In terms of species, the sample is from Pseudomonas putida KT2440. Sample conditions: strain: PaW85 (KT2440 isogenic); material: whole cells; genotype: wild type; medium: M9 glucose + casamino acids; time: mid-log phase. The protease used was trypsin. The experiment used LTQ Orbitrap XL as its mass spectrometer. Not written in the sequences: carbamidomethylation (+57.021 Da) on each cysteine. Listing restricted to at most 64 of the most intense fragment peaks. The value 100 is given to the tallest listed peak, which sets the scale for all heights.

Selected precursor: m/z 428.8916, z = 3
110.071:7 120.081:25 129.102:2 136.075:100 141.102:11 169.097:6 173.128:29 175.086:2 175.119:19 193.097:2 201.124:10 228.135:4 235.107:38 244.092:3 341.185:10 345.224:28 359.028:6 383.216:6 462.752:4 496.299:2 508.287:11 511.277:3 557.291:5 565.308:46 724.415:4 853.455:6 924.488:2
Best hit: SLLNEYGYGLR [0.99]
Mods: none
Elemental formula: C58H89N15O18
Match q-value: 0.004
Protein: Transcriptional regulator (PP_0017, Q88RW2)
Position in protein: 42-52
Organism: Pseudomonas putida
Neutral mass: 1283.653 Da
Order not fixed by the main ion series: S1-L2, L3-E5, G9-L10
Explained peaks: 136.08 = imm Y; 565.31 = y5; 173.13 = a2; 345.22 = y3; 175.12 = y1; 508.29 = y4; 201.12 = b2; 557.29 = b5; 228.14 = internal LN; 244.09 = internal NE
Probable co-eluting peptide: DFPAEDLLHAR [z=3] - 383.22 = y3; 496.30 = y4; 853.46 = y7; 924.49 = y8